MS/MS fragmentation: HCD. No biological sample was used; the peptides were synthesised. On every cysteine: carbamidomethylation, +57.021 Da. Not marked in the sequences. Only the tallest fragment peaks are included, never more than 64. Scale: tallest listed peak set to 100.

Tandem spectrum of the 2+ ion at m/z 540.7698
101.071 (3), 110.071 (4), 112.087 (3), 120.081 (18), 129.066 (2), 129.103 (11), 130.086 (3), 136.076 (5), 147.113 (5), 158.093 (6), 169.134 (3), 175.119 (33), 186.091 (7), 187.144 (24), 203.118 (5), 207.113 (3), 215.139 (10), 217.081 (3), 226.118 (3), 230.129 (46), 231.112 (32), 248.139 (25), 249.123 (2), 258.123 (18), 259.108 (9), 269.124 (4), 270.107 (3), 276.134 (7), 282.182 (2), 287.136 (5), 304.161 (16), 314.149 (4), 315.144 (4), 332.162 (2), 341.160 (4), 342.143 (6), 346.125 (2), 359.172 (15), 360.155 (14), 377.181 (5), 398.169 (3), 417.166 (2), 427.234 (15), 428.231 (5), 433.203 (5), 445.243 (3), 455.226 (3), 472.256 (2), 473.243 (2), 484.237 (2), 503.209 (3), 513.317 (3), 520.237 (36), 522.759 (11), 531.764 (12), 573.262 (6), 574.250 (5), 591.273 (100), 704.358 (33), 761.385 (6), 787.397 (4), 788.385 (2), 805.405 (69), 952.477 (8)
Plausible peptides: {"QFTIASEER": "99%"}
Modified residues: none; Elemental formula: C46H73N13O17; Calculated monoisotopic mass: 1079.5247 Da; Bonds covered: 8 of 8; Order taken from the database: none
Assignments:
mz,ion
101.07,a1
112.09,imm R-NH3
120.08,imm F
158.09,y1-NH3
175.12,y1
187.14,TI-CO internal
215.14,TI internal
217.08,SE internal
231.11,FT-H2O internal
248.14,a2
249.12,FT internal
258.12,b2-H2O
259.11,b2-NH3
276.13,b2
287.14,y2-NH3
304.16,y2
346.13,SEE internal
359.17,b3-H2O
360.16,b3-NH3
377.18,b3
433.20,y3
472.26,b4-H2O
473.24,b4-NH3
503.21,y4-NH3
520.24,y4
531.76,p-H2O++
573.26,y5-H2O
574.25,y5-NH3
591.27,y5
704.36,y6
787.40,y7-H2O
788.39,y7-NH3
805.41,y7
952.48,y8